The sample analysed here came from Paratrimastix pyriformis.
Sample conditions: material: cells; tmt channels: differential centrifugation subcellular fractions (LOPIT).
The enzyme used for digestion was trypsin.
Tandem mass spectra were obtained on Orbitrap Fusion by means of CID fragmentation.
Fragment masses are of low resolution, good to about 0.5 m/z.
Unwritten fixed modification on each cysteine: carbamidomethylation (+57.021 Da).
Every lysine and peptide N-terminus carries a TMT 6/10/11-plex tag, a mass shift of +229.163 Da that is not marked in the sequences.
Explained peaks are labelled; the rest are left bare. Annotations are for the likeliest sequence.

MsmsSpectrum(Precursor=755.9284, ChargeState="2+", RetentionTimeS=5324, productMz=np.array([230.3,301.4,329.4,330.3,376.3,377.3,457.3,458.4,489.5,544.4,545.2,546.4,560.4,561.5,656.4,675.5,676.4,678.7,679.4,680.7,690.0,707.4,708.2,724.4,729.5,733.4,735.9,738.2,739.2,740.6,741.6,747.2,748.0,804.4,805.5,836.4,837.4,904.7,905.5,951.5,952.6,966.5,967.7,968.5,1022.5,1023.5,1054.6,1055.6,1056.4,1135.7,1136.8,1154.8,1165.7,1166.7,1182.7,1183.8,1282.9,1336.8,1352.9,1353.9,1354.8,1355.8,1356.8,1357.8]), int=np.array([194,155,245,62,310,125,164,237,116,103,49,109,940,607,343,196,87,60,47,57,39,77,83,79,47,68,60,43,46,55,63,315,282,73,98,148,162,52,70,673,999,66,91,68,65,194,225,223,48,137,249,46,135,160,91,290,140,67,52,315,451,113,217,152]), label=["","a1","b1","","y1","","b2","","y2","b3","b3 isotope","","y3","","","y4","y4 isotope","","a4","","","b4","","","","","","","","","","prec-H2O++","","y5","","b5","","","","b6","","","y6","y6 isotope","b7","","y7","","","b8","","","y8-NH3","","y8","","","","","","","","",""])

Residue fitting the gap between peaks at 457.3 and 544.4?
The match is serine (S): gap 87.1, residue mass 87.0.

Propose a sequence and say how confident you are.
* VQSYEDALK | almost certain